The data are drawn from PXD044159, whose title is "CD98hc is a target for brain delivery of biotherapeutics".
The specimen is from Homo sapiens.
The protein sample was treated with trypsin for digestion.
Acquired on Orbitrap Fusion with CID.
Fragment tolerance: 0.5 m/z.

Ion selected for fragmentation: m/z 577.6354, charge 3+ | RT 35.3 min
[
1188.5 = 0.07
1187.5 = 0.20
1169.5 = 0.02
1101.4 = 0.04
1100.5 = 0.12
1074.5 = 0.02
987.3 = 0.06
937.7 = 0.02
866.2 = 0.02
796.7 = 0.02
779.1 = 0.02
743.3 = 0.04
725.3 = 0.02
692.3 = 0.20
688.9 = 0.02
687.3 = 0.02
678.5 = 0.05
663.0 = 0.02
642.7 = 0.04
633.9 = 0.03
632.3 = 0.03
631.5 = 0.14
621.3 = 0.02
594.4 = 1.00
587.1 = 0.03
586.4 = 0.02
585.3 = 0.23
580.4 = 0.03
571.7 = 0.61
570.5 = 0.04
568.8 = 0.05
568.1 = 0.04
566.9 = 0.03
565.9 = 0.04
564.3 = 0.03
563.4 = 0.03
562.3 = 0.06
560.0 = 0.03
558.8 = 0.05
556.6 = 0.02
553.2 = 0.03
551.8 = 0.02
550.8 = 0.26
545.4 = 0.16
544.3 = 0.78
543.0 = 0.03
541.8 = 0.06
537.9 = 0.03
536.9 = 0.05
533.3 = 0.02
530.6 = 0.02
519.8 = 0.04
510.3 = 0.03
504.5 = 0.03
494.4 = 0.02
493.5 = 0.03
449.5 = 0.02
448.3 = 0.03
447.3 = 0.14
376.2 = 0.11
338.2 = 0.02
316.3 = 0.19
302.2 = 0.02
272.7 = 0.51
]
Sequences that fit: {"SDPYHATSGALSPAK[TMT6plex]": 0.99}
PTMs: a TMT 6/10/11-plex tag on K15 | Calculated mass: 1729.8838 Da | Mass error: +0.3 ppm | Backbone bonds with an ion: 5 of 14 | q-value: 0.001
Peaks accounted for: 376.2 y1, 447.3 y2, 544.3 y3, 272.7 y3²⁺, 631.5 y4, 316.3 y4²⁺, 987.3 b10, 1100.5 b11, 550.8 b11²⁺, 1187.5 b12, 594.4 b12²⁺, 642.7 b13²⁺, 678.5 b14²⁺, 1169.5 b12-H2O, 585.3 b12-H2O²⁺, 571.7 prec-H2O³⁺, 448.3 y2 isotope, 545.4 y3 isotope, 632.3 y4 isotope, 1101.4 b11 isotope, 1188.5 b12 isotope